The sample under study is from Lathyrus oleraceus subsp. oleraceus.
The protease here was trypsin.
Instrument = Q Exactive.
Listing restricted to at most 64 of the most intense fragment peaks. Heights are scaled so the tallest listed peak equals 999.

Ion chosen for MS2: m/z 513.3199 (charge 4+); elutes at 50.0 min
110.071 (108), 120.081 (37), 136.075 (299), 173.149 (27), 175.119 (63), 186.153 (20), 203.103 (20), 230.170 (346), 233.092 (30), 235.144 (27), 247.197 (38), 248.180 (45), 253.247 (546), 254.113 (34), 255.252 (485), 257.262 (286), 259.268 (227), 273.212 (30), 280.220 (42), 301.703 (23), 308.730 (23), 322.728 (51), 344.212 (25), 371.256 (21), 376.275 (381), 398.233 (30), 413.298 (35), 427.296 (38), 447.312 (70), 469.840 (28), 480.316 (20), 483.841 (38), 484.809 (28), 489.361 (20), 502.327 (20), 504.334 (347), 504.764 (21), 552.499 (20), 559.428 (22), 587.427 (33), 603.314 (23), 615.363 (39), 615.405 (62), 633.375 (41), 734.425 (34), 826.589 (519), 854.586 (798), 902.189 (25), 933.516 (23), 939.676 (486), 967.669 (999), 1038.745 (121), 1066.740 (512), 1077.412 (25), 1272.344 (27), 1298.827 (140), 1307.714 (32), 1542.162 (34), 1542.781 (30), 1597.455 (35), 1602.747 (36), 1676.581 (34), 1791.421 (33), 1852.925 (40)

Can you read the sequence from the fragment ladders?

The precursor, m/z 513.3199 with charge state 4+, has neutral mass 2049.250 Da.

We read the y series from the C-terminus, starting from water plus a proton (19.018):
y1 376.275: +357.257 = K(+229.16)
y2 447.312: +71.037 = A
y3 504.334: +57.022 = G
y4 633.375: +129.041 = E
y5 734.425: +101.050 = T
Whole peptide (MH+) minus the last y ion: 1315.83 = residues not identified by this step

Reading the b ions from the N-terminus, with a proton (1.007) as the start:
b1 587.427: +586.420 = K(+229.16) with the terminal +229.16
b? 854.586: +267.159 = residues not identified by this step
b? 967.669: +113.083 = L/I
b? 1066.740: +99.071 = V

Given the precursor mass, the b ion at 1066.740 and the y ion at 734.425 break bonds that are 250.10 apart: tentatively S + Y, order unknown

That gives (tmt)-K(tmt)[gap 267.159]LV[gap 250.10]TEGAK(tmt); these steps do not settle the rest. Read L as L or I.

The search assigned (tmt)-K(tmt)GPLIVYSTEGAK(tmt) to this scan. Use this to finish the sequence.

GPL weighs 267.158, for the gap of 267.159.
YS weighs 250.095, for the gap of 250.10.
Total: 2049.244 Da calculated, 2049.250 Da from the precursor.

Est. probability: 0.99
Annotation:
imm. Y: 136.075
cleaved tag: 230.170
b2^2+: 322.728
b3^2+: 371.256
y1: 376.275
y2: 447.312
y3: 504.334
a1: 559.428
b1: 587.427
y4-18: 615.363
b7^2+: 615.405
y4: 633.375
y5: 734.425
a4: 826.589
b4: 854.586
a5: 939.676
b5: 967.669
a6: 1038.745
b6: 1066.740
b8-18: 1298.827